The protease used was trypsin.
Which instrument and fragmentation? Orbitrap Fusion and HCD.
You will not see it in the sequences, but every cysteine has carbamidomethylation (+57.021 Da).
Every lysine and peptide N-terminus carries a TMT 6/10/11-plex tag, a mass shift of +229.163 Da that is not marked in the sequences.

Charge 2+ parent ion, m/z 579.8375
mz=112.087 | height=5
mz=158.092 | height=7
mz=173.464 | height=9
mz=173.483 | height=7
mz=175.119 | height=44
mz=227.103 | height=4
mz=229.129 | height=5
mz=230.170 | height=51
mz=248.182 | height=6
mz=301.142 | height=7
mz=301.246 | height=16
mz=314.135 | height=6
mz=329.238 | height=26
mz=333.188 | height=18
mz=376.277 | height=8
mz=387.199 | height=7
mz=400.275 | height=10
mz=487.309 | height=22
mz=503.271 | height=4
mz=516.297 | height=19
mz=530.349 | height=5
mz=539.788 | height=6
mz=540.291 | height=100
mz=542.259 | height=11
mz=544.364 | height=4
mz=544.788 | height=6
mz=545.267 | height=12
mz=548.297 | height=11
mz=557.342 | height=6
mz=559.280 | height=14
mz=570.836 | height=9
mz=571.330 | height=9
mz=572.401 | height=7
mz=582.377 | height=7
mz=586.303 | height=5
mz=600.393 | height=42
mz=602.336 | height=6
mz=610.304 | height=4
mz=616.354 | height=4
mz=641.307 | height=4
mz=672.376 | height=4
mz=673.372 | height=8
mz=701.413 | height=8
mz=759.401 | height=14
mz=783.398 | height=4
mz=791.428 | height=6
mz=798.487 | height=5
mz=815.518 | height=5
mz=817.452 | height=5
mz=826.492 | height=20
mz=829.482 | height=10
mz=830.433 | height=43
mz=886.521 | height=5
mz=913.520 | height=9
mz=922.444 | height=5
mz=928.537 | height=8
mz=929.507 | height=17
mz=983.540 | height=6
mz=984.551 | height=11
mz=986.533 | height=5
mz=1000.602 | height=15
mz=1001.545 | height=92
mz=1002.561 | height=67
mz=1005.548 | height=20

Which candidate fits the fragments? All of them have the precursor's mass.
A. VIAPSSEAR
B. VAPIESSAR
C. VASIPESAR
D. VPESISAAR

C, which is VASIPESAR.

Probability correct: 0.99
Peaks accounted for:
- imm R-NH3, 112.087
- y1-NH3, 158.092
- y1, 175.119
- y2-NH3, 229.129
- cleaved tag, 230.170
- a1, 301.246
- int PES, 314.135
- b1, 329.238
- y3, 333.188
- b2, 400.275
- b3, 487.309
- y5-NH3, 542.259
- y5, 559.280
- prec-H2O²⁺, 570.836
- prec-NH3²⁺, 571.330
- a4, 572.401
- b4-H2O, 582.377
- b4, 600.393
- y7, 759.401
- b6, 826.492
- y8, 830.433
- b7, 913.520
- b8, 984.551